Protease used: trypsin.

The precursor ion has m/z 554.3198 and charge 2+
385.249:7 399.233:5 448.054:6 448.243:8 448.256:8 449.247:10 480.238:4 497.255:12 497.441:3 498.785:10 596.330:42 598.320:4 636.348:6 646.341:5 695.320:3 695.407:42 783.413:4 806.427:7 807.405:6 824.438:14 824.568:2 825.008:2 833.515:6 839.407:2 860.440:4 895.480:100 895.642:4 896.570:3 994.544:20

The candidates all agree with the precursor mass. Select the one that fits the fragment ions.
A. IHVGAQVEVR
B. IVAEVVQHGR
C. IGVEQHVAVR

Candidate B, IVAEVVQHGR. Matched b and y ions per candidate: 1 for A, 7 for B and 1 for C.

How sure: 0.99
Fragment ions:
mz,ion
895.480,y8
596.330,y5
695.407,y6
994.544,y9
824.438,y7
497.255,y4
448.243,y8++
806.427,y7-H2O
807.405,y7-NH3
480.238,y4-NH3